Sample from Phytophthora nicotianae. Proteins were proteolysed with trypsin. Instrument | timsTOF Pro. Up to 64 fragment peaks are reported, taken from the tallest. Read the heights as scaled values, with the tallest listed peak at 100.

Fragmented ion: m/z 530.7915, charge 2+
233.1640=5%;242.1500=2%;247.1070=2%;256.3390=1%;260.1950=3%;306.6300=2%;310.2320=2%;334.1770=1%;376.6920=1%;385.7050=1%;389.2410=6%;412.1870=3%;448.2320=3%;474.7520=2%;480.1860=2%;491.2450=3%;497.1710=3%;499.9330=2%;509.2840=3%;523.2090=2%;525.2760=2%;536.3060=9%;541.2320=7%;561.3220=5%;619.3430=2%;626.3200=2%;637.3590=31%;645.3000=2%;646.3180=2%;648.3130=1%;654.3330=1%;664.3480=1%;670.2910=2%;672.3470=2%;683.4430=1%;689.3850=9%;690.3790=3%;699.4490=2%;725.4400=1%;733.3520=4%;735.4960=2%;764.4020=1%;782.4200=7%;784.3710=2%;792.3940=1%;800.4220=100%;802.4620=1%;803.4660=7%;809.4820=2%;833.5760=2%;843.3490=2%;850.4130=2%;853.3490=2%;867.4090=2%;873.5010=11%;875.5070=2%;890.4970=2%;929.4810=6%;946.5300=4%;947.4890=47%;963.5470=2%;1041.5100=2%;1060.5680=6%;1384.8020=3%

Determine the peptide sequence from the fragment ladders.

Taking the precursor at m/z 530.7915 with its charge of 2+, we get a neutral mass of 1059.568 Da.

y-ion series, C-terminus onward, starting at 19.018 (water plus a proton):
y2 260.1950: +241.1772 = a mass that would fit K + L/I
y3 389.2410: +129.0460 = E
y4 536.3060: +147.0650 = F
y5 637.3590: +101.0530 = T
y6 800.4220: +163.0630 = Y
y7 947.4890: +147.0670 = F
Spacing between the final y ion and MH+: 113.09 = L/I

b series read N-terminus first; origin at a proton (1.007):
b? 525.2760: +524.2687 = an unassigned stretch
b? 672.3470: +147.0710 = F
Whole peptide (MH+, less water) minus the last b ion: 370.22 = an unassigned stretch

So far the sequence reads LFYTFE[241.1772 Da], with masses in place of the unread parts. L stands for leucine or isoleucine, which have the same mass.

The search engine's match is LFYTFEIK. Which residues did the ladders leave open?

241.1772: IK, 241.179 by calculation
Total: 1059.564 Da calculated, 1059.568 Da from the precursor.

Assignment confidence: very strong
Ion assignments: [(233.1640, "a2"), (260.1950, "y2"), (389.2410, "y3"), (412.1870, "int FYT"), (525.2760, "b4"), (536.3060, "y4"), (541.2320, "int YTFE"), (619.3430, "y5-H2O"), (637.3590, "y5"), (654.3330, "b5-H2O"), (672.3470, "b5"), (782.4200, "y6-H2O"), (800.4220, "y6"), (929.4810, "y7-H2O"), (947.4890, "y7")]